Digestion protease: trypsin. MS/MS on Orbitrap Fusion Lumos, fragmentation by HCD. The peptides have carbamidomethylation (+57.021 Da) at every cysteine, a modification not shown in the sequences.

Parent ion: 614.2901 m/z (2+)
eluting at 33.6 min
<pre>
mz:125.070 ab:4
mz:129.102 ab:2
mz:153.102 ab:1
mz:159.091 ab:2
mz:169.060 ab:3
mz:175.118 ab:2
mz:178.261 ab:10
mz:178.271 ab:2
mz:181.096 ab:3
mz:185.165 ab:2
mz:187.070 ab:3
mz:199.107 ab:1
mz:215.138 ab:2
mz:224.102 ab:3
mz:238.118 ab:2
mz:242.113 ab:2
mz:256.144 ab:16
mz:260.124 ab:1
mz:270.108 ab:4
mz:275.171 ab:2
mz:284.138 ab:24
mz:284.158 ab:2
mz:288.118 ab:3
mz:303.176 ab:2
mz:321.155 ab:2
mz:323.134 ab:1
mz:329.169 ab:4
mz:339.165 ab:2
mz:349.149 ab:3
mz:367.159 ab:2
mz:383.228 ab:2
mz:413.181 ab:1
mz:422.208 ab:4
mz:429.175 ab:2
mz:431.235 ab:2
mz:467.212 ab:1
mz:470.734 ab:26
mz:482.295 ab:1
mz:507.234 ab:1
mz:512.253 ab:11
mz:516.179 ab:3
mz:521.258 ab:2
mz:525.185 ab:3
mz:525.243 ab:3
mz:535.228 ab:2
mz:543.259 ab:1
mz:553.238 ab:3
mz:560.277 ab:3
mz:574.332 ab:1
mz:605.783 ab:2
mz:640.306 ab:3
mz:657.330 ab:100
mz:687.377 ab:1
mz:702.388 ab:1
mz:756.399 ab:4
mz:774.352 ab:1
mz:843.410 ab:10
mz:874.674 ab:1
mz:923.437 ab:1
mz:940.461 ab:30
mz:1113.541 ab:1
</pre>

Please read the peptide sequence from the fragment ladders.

In neutral form, the 2+ precursor at m/z 614.2901 has a mass of 1226.566 Da.

The y ladder begins at 19.018 (water plus a proton) and is read from the C-terminus:
y1 175.118: +156.100 = R
y2 303.176: +128.058 = Q
y3 431.235: +128.059 = Q
y4 560.277: +129.042 = E
y5 657.330: +97.053 = P
y6 843.410: +186.080 = W
y7 940.461: +97.051 = P
Beyond the last y ion, up to the whole peptide (MH+): 287.11 = a mass that would fit T + W

From a start of one proton (1.007), the b ions read from the N-terminal end:
b 187.070: +186.063 = a mass that would fit W, or A + D, or E + G
b 288.118: +101.048 = T

That gives <gap 186.063>TPWPEQQR; these steps do not settle the rest.

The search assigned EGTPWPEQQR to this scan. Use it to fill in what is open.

EG weighs 186.064, for the gap of 186.063.
Its calculated mass is 1226.568 Da, and the precursor gives 1226.566.

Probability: 0.99
Ions assigned: 159.091 Imm-W | 169.060 b2-H2O | 175.118 y1 | 181.096 int(TP-H2O) | 187.070 b2 | 199.107 int(TP) | 256.144 int(PW-CO) | 260.124 a3 | 270.108 b3-H2O | 284.138 int(PW) | 288.118 b3 | 303.176 y2 | 329.169 y5^2 | 367.159 b4-H2O | 413.181 int(WPE) | 422.208 y6^2 | 431.235 y3 | 470.734 y7^2 | 512.253 y8-H2O^2 | 521.258 y8^2 | 553.238 b5-H2O | 560.277 y4 | 640.306 y5-NH3 | 657.330 y5 | 843.410 y6 | 923.437 y7-NH3 | 940.461 y7